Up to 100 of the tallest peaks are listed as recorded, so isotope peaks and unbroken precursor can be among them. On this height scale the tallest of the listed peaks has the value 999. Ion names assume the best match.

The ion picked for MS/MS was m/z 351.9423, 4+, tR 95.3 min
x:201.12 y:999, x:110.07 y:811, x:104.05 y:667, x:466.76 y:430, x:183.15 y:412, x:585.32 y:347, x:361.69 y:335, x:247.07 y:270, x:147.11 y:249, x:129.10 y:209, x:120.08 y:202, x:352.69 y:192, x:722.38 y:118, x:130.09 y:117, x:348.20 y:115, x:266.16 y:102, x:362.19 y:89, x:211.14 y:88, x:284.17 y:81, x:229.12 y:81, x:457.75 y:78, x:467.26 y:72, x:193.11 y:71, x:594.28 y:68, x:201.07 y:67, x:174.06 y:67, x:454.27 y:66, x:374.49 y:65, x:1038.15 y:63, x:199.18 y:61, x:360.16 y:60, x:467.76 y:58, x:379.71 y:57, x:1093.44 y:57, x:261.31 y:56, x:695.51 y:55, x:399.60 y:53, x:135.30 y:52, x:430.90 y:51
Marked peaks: 147.11 (y(1) +K), 284.17 (y(2) +H), 454.27 (y(4) +GL), 585.32 (y(5) +M), 722.38 (y(6) +H), 361.69 (y(6)(2+)), 466.76 (y(8)(2+) +PL), 247.07 (b(2) +MD), 360.16 (b(3) +L), 129.10 (y(1)-H2O), 130.09 (y(1)-NH3), 266.16 (y(2)-H2O), 183.15 (internal LP-CO), 201.12 (internal DL-CO), 211.14 (internal LP), 229.12 (internal DL), 348.20 (internal PLH), 104.05 (M immonium), 110.07 (H immonium), 362.19 (y(6)(2+) iso1)
Interpretation: MDLLPLHMGLHK
Estimated confidence: 0.99
Mods: none | Bond coverage: 8 of 11 | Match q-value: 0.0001 | From protein: Protein-glutamine gamma-glutamyltransferase 2 (TGM2, P21980) | Protein positions: 652-663 | Species: Homo sapiens | Observed mass: 1403.740 Da

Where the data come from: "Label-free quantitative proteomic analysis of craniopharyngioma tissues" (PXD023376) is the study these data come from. The sample was taken from Homo sapiens. Label-free proteomic comparison of the two craniopharyngioma subtypes, adamantinomatous (ACP) and papillary (PCP), using frozen tumor tissue. Six ACP and six PCP tumors were each analysed by single-run LC-MS/MS to find subtype-associated protein changes. Peptides were produced with trypsin as the protease. MS2 spectra: HCD, acquired on Q Exactive Plus.